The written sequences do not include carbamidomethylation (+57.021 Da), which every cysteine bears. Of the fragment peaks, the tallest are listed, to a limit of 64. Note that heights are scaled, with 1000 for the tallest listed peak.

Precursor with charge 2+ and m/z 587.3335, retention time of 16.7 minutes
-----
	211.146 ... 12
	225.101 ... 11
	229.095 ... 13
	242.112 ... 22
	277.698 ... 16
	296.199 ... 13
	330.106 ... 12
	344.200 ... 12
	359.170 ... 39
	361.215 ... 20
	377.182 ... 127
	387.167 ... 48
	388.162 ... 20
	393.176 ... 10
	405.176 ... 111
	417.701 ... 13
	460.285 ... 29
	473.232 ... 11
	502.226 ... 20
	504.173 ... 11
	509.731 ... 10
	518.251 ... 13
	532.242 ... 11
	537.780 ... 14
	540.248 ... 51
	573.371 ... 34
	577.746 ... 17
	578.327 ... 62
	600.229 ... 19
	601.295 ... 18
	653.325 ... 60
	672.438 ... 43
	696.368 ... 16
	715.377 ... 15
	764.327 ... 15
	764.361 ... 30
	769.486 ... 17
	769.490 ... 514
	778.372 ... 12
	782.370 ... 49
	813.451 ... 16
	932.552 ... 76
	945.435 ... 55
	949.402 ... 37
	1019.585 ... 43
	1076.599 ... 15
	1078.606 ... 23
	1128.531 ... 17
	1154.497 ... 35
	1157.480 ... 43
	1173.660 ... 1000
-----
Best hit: PGSYPVLVVSR
Match probability: 99%
Other contenders: none found
Modified residues: none; Formula: C54H88N14O15; Monoisotopic mass: 1172.6554 Da; Error: -2.5 ppm; Matched intensity: 75%; Backbone bonds with an ion: 8 of 10; Protein match: Glycosyl transferase family 51 (Amuc_1241, B2URI1); Position in protein: 269-279; Observed mass: 1172.652 Da; Residues the ladder does not order: V9-R11
Peak assignments: 1173.660 (parent); 769.490 (y7); 377.182 (a4); 405.176 (b4); 932.552 (y8); 578.327 (parent-H2O^2+); 387.167 (b4-H2O); 672.438 (y6); 1019.585 (y9); 573.371 (y5); 460.285 (y4); 242.112 (b3); 361.215 (y3); 502.226 (b5); 601.295 (b6); 696.368 (b7-H2O); 813.451 (b8); 1076.599 (y10)

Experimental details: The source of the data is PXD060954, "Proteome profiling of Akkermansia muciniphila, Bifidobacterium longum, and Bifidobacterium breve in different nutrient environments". Sample species: Akkermansia muciniphila ATCC BAA-835. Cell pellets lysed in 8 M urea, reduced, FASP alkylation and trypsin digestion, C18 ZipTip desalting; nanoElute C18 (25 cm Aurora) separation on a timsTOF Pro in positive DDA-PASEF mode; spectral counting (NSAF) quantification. Sample conditions: strain: ATCC BAA-835; treatment: monoculture; medium: BHI base medium; material: cell pellet; time: 24 h. Protein cleavage by trypsin. The instrument in this experiment was timsTOF Pro.